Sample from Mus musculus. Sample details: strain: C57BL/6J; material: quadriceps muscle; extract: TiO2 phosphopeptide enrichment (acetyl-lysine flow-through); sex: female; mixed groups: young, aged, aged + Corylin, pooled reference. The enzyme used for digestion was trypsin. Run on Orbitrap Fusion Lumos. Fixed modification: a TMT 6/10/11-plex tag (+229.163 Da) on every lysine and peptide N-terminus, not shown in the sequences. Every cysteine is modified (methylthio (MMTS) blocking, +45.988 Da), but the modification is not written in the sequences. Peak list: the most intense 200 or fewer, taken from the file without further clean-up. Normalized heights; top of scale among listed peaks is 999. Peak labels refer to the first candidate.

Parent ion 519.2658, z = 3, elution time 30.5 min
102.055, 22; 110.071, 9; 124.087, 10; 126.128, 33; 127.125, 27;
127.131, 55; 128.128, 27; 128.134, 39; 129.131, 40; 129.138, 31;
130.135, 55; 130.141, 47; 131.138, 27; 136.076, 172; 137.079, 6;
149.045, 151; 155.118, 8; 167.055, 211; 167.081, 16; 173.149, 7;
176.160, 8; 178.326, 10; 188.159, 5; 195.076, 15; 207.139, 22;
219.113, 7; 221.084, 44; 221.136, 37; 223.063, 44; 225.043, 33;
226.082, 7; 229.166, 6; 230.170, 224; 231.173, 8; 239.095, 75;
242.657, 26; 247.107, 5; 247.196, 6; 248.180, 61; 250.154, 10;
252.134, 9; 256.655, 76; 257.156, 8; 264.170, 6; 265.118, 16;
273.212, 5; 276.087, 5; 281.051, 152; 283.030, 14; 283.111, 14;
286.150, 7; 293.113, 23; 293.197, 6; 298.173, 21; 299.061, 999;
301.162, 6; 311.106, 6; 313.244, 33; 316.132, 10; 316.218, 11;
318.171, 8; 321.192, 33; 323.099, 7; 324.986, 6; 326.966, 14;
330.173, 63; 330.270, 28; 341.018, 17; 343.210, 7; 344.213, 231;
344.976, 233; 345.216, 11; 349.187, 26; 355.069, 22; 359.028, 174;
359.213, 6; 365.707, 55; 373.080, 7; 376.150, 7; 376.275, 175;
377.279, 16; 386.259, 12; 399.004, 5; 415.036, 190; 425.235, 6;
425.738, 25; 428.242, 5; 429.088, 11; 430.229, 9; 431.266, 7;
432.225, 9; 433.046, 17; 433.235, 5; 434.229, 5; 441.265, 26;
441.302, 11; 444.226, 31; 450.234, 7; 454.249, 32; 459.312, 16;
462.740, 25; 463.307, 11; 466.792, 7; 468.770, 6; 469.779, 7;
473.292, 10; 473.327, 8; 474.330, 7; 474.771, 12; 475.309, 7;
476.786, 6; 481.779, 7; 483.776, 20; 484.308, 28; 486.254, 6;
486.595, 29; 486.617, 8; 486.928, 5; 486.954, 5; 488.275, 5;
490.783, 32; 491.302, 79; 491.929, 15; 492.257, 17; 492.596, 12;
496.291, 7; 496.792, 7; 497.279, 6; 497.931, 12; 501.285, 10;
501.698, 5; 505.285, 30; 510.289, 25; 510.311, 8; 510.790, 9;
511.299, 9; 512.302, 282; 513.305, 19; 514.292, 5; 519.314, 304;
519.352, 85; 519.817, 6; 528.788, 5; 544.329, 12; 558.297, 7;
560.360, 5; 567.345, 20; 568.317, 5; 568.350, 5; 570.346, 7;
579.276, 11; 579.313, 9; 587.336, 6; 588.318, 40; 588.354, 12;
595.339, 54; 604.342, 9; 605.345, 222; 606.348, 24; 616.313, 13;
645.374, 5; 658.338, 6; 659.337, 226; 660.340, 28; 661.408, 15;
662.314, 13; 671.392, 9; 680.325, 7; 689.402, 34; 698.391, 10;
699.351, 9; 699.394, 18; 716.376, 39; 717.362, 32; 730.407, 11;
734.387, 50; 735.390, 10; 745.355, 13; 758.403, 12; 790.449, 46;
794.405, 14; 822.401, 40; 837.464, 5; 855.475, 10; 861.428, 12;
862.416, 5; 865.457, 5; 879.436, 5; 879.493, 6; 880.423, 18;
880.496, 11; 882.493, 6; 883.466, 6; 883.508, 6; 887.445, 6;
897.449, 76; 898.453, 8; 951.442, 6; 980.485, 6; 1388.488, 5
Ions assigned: y1 376.275, y2 491.302, y3 605.345, y4 734.387, y5 897.449, b1 344.213, b2 441.265, b3 512.302, b4 659.337, b5 822.401, b6 951.442, y2-H2O 473.292, y3-H2O 587.336, y3-NH3 588.318, y4-H2O 716.376, y4-NH3 717.362, y5-H2O 879.436, y5-NH3 880.423, y6-CH4SO 980.485, b4-CH4SO 595.339, b5-CH4SO 758.403, b6-CH4SO 887.445, a1 316.218, a3 484.308, a5 794.405, precursor-CH4SO³⁺ 497.931, int PAM(ox) 316.132, imm E 102.055, imm Y 136.076, tag ion 230.170, tag reporter 126.128, tag reporter 127.125, tag reporter 127.131, tag reporter 128.128, tag reporter 128.134, tag reporter 129.131, tag reporter 129.138, tag reporter 130.135, tag reporter 130.141, tag reporter 131.138, imm Y M+1 137.079, tag ion M+1 231.173, b1 M+1 345.216, y1 M+1 377.279, b3 M+1 513.305, y3 M+1 606.348, b4 M+1 660.340, y4 M+1 735.390, y5 M+1 898.453
Sequence: NPAM(ox)YENDK, probability 99%
Mods: oxidation on M4
Formula: C61[13C]8H108N14[15N]2O22S
Intensity explained: 37%
Backbone bonds with an ion: 8 of 8
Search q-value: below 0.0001
From protein: Cytochrome b-c1 complex subunit 8 (Uqcrq, Q9CQ69)
Residues: 74-82
Taxon: Mus musculus
Neutral mass: 1554.776 Da
Residues the ladder does not order: none